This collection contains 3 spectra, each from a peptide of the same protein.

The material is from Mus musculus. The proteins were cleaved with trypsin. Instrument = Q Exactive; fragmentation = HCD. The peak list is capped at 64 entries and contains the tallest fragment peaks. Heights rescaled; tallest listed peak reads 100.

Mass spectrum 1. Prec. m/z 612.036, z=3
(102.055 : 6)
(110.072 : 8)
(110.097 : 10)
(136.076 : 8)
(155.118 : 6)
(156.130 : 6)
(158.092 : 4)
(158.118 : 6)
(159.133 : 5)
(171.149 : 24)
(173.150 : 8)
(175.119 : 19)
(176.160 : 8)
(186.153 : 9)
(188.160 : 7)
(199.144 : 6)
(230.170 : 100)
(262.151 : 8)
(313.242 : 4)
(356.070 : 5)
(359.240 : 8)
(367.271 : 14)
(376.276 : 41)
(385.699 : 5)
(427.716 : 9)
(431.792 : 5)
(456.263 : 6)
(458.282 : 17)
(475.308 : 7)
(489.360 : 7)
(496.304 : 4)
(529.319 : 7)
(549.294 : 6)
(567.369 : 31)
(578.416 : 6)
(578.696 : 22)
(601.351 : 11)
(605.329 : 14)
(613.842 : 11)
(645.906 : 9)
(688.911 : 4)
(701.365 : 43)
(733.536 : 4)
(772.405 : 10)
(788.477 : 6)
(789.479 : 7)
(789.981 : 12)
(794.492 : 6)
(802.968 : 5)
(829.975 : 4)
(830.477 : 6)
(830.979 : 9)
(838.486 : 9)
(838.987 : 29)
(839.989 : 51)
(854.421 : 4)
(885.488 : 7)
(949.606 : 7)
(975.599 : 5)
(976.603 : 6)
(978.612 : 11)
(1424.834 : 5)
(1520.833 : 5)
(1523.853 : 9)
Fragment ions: {"376.28": "y1", "733.54": "y2", "367.27": "y2(2+)", "431.79": "y3(2+)", "949.61": "y4", "475.31": "y4(2+)", "567.37": "y6(2+)", "688.91": "y9(2+)", "458.28": "b1", "529.32": "b2", "701.37": "b4", "772.41": "b5", "885.49": "b6", "102.06": "immonium E", "230.17": "whole tag"}
Top hit: (+229.16)-K(+100.02)AGDALSEK(+229.16)K(+229.16), probability 0.90

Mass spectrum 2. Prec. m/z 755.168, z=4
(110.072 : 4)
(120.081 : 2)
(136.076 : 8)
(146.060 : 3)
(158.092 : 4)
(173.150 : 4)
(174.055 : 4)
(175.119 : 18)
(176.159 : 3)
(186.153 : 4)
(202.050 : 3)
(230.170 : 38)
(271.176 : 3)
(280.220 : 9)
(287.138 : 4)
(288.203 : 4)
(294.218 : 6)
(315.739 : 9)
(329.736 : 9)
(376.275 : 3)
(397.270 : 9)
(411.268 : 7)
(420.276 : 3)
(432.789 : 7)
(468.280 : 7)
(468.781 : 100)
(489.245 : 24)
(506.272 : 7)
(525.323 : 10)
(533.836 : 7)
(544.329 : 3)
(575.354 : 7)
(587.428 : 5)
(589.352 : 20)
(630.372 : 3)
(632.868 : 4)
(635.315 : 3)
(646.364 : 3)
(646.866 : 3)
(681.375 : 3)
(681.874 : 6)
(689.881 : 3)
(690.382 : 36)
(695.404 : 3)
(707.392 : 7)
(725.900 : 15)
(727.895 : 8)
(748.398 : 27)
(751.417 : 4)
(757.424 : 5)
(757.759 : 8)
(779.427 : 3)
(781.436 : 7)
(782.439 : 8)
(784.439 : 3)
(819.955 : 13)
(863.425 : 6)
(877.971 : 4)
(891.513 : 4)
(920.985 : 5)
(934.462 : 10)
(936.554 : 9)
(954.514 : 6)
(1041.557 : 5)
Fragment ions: {"175.12": "y1", "288.20": "y2", "506.27": "y3", "635.32": "y4", "748.40": "y5", "863.43": "y6", "934.46": "y7", "646.36": "y8(2+)", "727.90": "y9(2+)", "784.44": "y10(2+)", "819.96": "y11(2+)", "920.99": "y13(2+)", "1041.56": "y15(2+)", "587.43": "b1", "294.22": "b1(2+)", "329.74": "b2(2+)", "411.27": "b3(2+)", "936.55": "b4", "468.78": "b4(2+)", "525.32": "b5(2+)", "589.35": "b6(2+)", "632.87": "b7(2+)", "690.38": "b8(2+)", "725.90": "b9(2+)", "782.44": "b10(2+)", "695.40": "b12(3+)", "757.42": "b14(3+)", "158.09": "y1-17", "271.18": "y2-17", "489.25": "y3-17", "681.38": "b8-18(2+)", "681.87": "b8-17(2+)", "544.33": "int(K(+229.16)AD)", "707.39": "int(YK(+229.16)AD)", "136.08": "immonium Y", "230.17": "whole tag", "646.87": "y8(2+) isotope", "757.76": "b14(3+) isotope"}
Top hit: (+229.16)-K(+229.16)AYDLQSDAIYK(+229.16)ADLEW(+31.99)LR, probability 0.90

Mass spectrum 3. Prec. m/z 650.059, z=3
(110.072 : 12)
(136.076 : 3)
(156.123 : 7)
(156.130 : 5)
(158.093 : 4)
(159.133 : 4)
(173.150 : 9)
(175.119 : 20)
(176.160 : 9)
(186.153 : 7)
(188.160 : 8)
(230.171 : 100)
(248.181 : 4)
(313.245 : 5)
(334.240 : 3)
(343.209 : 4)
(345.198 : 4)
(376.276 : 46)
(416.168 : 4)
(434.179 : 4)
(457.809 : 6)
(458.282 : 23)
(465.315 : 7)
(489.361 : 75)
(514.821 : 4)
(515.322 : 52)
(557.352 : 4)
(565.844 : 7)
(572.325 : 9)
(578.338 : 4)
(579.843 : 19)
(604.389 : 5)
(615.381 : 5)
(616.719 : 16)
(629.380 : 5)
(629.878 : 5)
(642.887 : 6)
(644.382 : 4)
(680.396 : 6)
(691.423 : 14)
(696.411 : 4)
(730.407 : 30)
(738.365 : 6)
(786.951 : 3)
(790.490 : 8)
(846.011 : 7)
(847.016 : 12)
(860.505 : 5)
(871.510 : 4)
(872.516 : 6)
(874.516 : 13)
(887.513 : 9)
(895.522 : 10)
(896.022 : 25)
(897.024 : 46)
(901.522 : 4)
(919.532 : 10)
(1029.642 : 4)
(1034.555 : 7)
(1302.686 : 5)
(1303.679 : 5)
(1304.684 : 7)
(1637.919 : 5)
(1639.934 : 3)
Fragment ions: {"376.28": "y1", "489.36": "y2", "604.39": "y3", "691.42": "y4", "790.49": "y5", "919.53": "y6", "1034.56": "y7", "696.41": "y8(2+)", "458.28": "b1", "557.35": "b2", "457.81": "b3(2+)", "1029.64": "b4", "515.32": "b4(2+)", "579.84": "b5(2+)", "629.38": "b6(2+)", "730.41": "b8(2+)", "786.95": "b9(2+)", "901.52": "y6-18", "644.38": "precursor-17(3+)", "230.17": "whole tag", "629.88": "b6(2+) isotope"}
Top hit: (+229.16)-K(+100.02)VK(+229.16)DEVSDLK(+229.16), probability 0.90

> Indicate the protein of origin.
Nebulin (Neb, A0A571BF58).